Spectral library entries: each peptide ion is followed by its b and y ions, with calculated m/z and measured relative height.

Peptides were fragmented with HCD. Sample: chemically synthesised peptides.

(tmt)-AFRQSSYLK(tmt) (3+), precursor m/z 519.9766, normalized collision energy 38
301.207	20	b1
302.692	30	b3^2+
376.276	100	y1
448.276	20	b2
453.753	10	b6^2+
489.360	80	y2
535.285	20	b7^2+
591.827	10	b8^2+
604.377	10	b3
629.361	10	y8^2+
652.423	30	y3
739.455	20	y4
826.487	20	y5

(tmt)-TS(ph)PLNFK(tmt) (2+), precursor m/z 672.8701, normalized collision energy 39
331.218	73	b1
376.276	99	y1
424.266	3	y5^2+
498.216	21	b2
523.344	66	y2
637.387	70	y3
708.353	3	b4
750.471	15	y4
822.396	4	b5
847.524	100	y5

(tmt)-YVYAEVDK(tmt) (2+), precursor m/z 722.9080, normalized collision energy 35
376.276	100	y1
393.234	78	b1
491.303	22	y2
492.302	56	b2
590.371	25	y3
655.365	31	b3
719.414	23	y4
726.402	24	b4
790.451	25	y5
855.445	30	b5
953.514	35	y6
954.513	30	b6
1052.583	20	y7
1069.540	20	b7

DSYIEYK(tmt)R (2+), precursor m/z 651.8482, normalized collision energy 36
175.119	79	y1
203.066	3	b2
366.130	12	b3
412.745	4	y4^2+
479.214	3	b4
550.819	7	y6^2+
594.335	69	y7^2+
608.256	100	b5
695.440	6	y3
824.483	9	y4
937.567	5	y5

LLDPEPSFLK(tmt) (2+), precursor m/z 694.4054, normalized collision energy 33
227.175	12	b2
342.202	18	b3
376.276	29	y1
410.760	82	y5^2+
475.281	3	y6^2+
489.360	21	y2
523.808	25	y7^2+
568.298	6	b5
581.321	9	y8^2+
636.428	16	y3
723.460	12	y4
820.513	100	y5
949.556	8	y6
1046.608	22	y7
1161.635	4	y8

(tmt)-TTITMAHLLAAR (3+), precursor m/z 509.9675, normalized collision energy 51
175.119	67	y1
246.156	8	y2
317.193	14	y3
331.218	44	b1
430.277	36	y4
432.266	100	b2
543.361	32	y5
545.350	57	b3
646.397	62	b4
680.420	5	y6
751.457	5	y7
777.438	15	b5
848.475	7	b6

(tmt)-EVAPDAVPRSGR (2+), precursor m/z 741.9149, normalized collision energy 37
175.119	5	y1
319.172	2	y3
359.213	24	b1
371.720	2	y7^2+
458.281	20	b2
477.759	1	y9^2+
513.278	3	y10^2+
529.318	23	b3
562.812	3	y11^2+
572.326	3	y5
582.832	2	b9^2+
626.371	1	b4
654.859	5	b11^2+
741.398	70	b5
742.432	100	y7
812.435	7	b6
911.504	9	b7
954.512	8	y9
1025.549	5	y10
1124.617	4	y11
1164.657	1	b9